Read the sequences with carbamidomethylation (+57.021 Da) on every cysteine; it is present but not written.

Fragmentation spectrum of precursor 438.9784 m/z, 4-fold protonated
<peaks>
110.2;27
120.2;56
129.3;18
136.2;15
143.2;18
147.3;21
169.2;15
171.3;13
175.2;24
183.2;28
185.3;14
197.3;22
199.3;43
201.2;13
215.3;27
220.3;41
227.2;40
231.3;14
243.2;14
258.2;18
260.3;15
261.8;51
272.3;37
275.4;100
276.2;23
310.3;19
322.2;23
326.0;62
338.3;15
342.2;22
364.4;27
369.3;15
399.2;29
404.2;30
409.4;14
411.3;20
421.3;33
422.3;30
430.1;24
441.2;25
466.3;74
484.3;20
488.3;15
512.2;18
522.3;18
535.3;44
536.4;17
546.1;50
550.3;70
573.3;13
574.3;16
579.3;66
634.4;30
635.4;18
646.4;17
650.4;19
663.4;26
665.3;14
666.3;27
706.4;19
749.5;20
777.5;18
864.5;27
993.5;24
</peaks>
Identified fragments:
m/z 175.2: y1
m/z 272.3: y2
m/z 409.4: y3
m/z 466.3: y4
m/z 579.3: y5
m/z 749.5: y7
m/z 864.5: y8
m/z 993.5: y9
m/z 546.1: y10(2+)
m/z 666.3: y12(2+)
m/z 550.3: b4
m/z 663.4: b5
m/z 404.2: b3-18
m/z 646.4: b5-17
m/z 522.3: a4 or b9-18(2+)
m/z 120.2: imm F
Proposed peptides:
1) HHFQLPEDGIIGHPR (high)
Precursor error: -0.6 ppm
Backbone bonds with an ion: 11 of 14

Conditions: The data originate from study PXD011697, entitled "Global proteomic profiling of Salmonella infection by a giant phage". The material is from Salmonella phage SPN3US. The sample: material: cells; medium: M9CA medium with glucose. Enzymatic digestion was performed using trypsin. The mass spectrometer was Orbitrap Fusion Lumos. The fragment scans are low resolution (about ±0.5 m/z).